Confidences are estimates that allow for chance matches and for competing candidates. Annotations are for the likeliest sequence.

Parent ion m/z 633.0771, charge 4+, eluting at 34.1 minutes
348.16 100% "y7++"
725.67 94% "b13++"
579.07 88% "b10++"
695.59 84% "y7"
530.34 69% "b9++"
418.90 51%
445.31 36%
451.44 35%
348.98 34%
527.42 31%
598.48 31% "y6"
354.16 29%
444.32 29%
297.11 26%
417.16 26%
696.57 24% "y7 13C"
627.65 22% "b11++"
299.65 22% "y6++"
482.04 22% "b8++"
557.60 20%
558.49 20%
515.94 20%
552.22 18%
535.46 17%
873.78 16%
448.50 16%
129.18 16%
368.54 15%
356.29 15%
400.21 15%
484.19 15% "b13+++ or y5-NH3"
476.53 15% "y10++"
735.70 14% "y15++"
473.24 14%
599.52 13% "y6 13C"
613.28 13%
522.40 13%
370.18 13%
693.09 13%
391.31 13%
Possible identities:
#1 IEHRPEEAPPPPVEGQAPPASPAR - high, 90%
Modified residues: none | Mass error: +0.8 ppm | Matched intensity: 52% | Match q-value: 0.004 | From protein: ATP-dependent DNA helicase RecG (recG, A0AAX3WGU7) | Precursor neutral mass: 2528.279 Da | Stretches of unproven order: I1-A8, P12-V13, G15-A17, P19-R24

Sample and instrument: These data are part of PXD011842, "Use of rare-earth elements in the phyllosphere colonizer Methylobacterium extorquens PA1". Species: Methylorubrum extorquens PA1. Sample conditions: strain: PA1; material: bacterial cells. enzyme=trypsin. Spectra were recorded on Orbitrap Fusion using HCD fragmentation. Fragment m/z values are accurate only to about 0.5.